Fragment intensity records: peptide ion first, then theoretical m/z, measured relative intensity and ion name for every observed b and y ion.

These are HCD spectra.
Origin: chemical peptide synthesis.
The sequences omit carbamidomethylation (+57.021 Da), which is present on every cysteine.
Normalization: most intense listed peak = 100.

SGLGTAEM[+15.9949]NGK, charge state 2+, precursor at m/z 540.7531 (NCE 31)
145.061 30 b2
147.113 54 y1
204.134 18 y2
258.145 50 b3
315.166 6 b4
318.177 10 y3
465.213 19 y4
468.726 8 y9++
497.237 4 y10++
594.255 40 y5
616.294 5 b7
665.292 47 y6
766.340 29 y7
823.361 100 y8

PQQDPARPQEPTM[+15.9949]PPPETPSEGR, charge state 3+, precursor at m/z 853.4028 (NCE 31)
175.119 17 y1
226.119 89 b2
232.140 9 y2
354.177 14 b3
436.709 1 y8++
469.204 48 b4
485.235 98 y9++
533.762 94 y10++
545.268 17 y5
566.257 4 b5
574.278 20 b10++
622.805 13 b11++
646.315 22 y6
673.328 13 b12++
706.330 7 y13++
746.846 22 b13++
775.358 6 y7
793.395 13 b7
872.411 19 y8
883.407 4 y16++
890.448 1 b8
956.947 6 b17++
969.464 64 y9
996.976 16 y18++
1007.470 5 b18++
1018.506 12 b9
1045.502 60 y19++
1066.516 100 y10
1103.016 13 y20++
1147.549 29 b10
1167.045 13 y21++
1213.552 1 y11
1345.650 10 b12
1411.652 4 y13
1492.685 31 b13
1540.695 1 y14
1589.738 2 b14

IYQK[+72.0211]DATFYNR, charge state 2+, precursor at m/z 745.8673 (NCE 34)
175.119 23 y1
277.155 23 b2
289.162 12 y2
405.213 12 b3
452.225 21 y3
599.294 49 y4
605.329 4 b4
700.341 32 y5
771.378 68 y6
886.405 98 y7
1086.521 100 y8
1214.580 53 y9
1377.643 9 y10

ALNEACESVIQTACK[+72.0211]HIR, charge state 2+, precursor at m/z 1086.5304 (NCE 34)
175.119 100 y1
288.203 35 y2
299.171 20 b3
428.214 20 b4